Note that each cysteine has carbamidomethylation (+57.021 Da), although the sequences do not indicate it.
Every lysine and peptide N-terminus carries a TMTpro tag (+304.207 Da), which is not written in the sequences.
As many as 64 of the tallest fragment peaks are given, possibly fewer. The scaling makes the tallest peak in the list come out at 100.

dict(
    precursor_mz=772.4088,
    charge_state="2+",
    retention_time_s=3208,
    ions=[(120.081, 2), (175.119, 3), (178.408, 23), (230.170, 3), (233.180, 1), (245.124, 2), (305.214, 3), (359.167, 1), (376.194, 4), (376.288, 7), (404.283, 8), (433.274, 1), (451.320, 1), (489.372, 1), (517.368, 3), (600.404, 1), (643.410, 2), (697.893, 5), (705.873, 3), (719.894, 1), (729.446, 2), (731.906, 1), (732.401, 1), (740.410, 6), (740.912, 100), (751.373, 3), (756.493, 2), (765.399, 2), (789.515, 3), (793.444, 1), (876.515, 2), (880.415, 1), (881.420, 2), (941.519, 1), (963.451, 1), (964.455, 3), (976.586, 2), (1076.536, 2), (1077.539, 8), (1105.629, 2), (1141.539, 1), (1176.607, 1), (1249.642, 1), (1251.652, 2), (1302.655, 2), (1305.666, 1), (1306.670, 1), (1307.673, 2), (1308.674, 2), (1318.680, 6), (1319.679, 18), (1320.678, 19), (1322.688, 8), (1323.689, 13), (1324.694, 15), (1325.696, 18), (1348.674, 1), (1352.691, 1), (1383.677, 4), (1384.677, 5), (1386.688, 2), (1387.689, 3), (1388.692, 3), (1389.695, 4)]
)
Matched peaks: y1 at 175.119, y3 at 376.194, y6 at 751.373, y7 at 880.415, b1 at 404.283, b2 at 517.368, b4 at 793.444, y2-NH3 at 245.124, y3-NH3 at 359.167, y8-CH4SO at 963.451, y9-CH4SO at 1076.536, b3-CH4SO at 600.404, b4-CH4SO at 729.446, b5-CH4SO at 876.515, a1 at 376.288, a2 at 489.372, p-CH4SO++ at 740.410, F immonium at 120.081, tag ion at 305.214
Peptide: VLM[Oxidation]EFVENSR, probability 90%
Theoretical neutral mass: 1542.8037 Da | Intensity explained: 15% | Bond coverage: 6 of 9 | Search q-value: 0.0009 | Protein's organism: Homo sapiens | Residues the ladder does not order: F5-E7, N8-S9

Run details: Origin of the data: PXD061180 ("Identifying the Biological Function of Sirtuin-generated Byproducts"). The sample was obtained from Homo sapiens. Sample conditions: strain: HCT116; material: cell lysate; extract: soluble fraction after 48-58 °C heat gradient; multiplexed treatments: water control, O-acetyl-ADP-ribose, ADP-ribose, nicotinamide, NAD, AMP (1 mM each). Digestion was done with trypsin. Acquired on Orbitrap Fusion Lumos with HCD.